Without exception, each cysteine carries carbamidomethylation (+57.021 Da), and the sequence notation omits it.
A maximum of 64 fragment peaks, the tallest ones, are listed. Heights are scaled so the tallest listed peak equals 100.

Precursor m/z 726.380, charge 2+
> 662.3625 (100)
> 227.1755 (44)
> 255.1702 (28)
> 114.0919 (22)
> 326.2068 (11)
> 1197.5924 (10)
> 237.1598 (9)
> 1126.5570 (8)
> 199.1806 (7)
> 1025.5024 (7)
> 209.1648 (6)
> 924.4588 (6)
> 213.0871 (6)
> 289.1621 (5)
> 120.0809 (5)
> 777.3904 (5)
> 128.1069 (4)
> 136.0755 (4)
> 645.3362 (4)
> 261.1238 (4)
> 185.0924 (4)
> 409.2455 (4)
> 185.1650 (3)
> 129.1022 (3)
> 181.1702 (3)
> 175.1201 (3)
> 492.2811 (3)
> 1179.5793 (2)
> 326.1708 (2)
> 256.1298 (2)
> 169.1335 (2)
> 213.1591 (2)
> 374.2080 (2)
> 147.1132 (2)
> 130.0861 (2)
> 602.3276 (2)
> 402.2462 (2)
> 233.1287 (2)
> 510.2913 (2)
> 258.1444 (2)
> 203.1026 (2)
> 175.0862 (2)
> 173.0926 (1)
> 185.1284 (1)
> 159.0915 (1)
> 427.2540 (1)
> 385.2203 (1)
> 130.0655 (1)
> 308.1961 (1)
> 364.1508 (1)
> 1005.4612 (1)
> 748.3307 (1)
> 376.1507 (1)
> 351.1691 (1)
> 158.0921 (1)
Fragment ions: y1 at 175.12 | y3 at 289.16 | y4 at 402.25 | y6 at 662.36 | y7 at 777.39 | y8 at 924.46 | y9 at 1025.50 | y10 at 1126.56 | y11 at 1197.59 | b2 at 255.17 | b3 at 326.21 | b4 at 427.25 | y1-NH3 at 158.09 | y4-NH3 at 385.22 | y6-NH3 at 645.34 | y11-H2O at 1179.58 | b2-H2O at 237.16 | b3-H2O at 308.20 | b4-H2O at 409.25 | b5-H2O at 510.29 | a1 at 114.09 | a2 at 227.18 | int(AT) at 173.09 | int(DP-CO) at 185.09 | int(LA) at 185.13 | int(TT) at 203.10 | int(DP) at 213.09 | int(PY-CO) at 233.13 | int(PY) at 261.12 | int(TFD) at 364.15 | int(PYL) at 374.21 | int(DPY) at 376.15 | imm. F at 120.08 | imm. Y at 136.08
Shortlist:
1) (+42.01)-VLATTFDPYLGGR	99%
Chemical formula: C67H102N16O20 | Intensity explained: 85% | Cleavages seen: 9 of 12 | Protein's organism: Homo sapiens | Measured neutral mass: 1450.745 Da

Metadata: Taxonomy: Homo sapiens. Conditions of this sample: material: ejaculated spermatozoa. Protease for the digest: trypsin. Ions fragmented via HCD.